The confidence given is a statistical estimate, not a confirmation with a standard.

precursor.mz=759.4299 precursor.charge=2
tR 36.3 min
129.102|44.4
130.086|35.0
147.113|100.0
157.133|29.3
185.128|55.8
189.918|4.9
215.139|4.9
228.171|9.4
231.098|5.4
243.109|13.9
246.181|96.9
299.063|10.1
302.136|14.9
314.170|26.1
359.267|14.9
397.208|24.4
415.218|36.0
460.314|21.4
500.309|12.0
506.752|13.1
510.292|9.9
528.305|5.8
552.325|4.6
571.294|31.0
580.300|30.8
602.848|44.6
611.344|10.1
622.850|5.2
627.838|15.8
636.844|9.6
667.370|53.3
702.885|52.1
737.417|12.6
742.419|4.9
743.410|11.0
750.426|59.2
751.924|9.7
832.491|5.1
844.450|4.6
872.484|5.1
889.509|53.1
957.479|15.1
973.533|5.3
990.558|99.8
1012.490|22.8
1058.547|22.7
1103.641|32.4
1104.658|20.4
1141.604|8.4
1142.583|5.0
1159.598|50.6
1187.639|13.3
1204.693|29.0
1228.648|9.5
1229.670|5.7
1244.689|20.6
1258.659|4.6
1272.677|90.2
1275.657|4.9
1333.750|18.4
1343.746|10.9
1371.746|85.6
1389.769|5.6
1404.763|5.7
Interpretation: IAETLTGSRETIVK (confidence 0.99)
Modifications: none
Formula: C65H116N18O23
Calculated mass: 1516.8461 Da
Intensity explained: 86%
Bond coverage: 11 of 13
Protein: Allophycocyanin alpha chain (apcA, Q01951)
Position in protein: 39-52
Species: Synechocystis sp.
Neutral mass: 1516.845 Da
Order taken from the database: S8-E10
Peaks accounted for:
129.102: y1-H2O
130.086: y1-NH3
147.113: y1
157.133: a2
185.128: b2
215.139: internal TL
228.171: y2-H2O
231.098: internal ET
246.181: y2
302.136: internal AET
314.170: b3
359.267: y3
397.208: b4-H2O
415.218: b4
460.314: y4
500.309: a5
510.292: b5-H2O
528.305: b5
552.325: y10++
571.294: b11-H2O++
580.300: b11++
602.848: y11++
611.344: b6-H2O
627.838: b12-H2O++
636.844: b12++
667.370: y12++
702.885: y13++
750.426: precursor-H2O++
832.491: y7
872.484: y8-NH3
889.509: y8
973.533: y9-NH3
990.558: y9
1058.547: b10
1103.641: y10
1159.598: b11
1204.693: y11
1244.689: a12
1272.677: b12
1343.746: a13
1371.746: b13
1404.763: y13

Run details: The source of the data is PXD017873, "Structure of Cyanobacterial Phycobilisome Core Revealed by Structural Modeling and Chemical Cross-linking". The sample was prepared from Synechocystis sp. PCC 6803 substr. GT-S. Sample conditions: treatment: BS3 chemical cross-linking. enzyme=trypsin. MS used: Q Exactive HF.